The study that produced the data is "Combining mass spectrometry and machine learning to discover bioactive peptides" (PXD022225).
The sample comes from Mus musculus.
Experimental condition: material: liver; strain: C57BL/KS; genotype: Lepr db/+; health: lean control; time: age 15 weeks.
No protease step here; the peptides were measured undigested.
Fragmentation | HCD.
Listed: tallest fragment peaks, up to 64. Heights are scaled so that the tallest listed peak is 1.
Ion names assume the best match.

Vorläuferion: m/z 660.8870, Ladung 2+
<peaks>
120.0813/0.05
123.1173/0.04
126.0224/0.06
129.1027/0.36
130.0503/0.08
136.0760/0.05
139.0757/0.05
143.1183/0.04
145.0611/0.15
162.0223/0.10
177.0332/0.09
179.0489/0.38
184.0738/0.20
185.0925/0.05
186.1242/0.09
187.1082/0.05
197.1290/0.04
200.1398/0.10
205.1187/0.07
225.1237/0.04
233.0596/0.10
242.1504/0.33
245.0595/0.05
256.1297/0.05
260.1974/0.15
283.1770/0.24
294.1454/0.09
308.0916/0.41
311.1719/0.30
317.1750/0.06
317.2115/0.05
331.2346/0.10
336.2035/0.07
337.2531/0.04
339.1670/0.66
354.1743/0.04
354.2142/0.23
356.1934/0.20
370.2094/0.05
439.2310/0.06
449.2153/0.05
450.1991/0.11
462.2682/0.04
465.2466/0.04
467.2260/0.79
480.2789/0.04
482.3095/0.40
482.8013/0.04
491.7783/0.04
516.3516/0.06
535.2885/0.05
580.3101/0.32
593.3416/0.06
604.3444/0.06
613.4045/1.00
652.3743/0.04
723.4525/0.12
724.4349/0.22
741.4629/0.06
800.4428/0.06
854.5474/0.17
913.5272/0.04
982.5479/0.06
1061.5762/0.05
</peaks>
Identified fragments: 260.1974 y2+ +KL | 331.2346 y3+ +A | 516.3516 y5+ +GK | 613.4045 y6+ +P | 741.4629 y7+ +Q | 854.5474 y8+ +L | 339.1670 b3+ +(-17.03)-QNL | 467.2260 b4+ +Q | 580.3101 b5+ +L | 1061.5762 b10+ | 724.4349 y7-NH3+ | 449.2153 b4-H2O+ | 450.1991 b4-NH3+ | 311.1719 a3+ | 439.2310 a4+ | 652.3743 parent-NH3++ | 186.1242 int. GK | 200.1398 int. KA | 242.1504 int. LQ | 283.1770 int. PGK | 354.2142 int. PGKA | 356.1934 int. NLQ | 370.2094 int. QLQ | 482.3095 int. PGKAK
Matches:
1. (-17.03)-QNLQLQPGKAKL 98%
Calculated mass: 1319.7561 Da
Matched intensity: 62%
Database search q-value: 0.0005
Organism: Mus musculus
Measured neutral mass: 1319.759 Da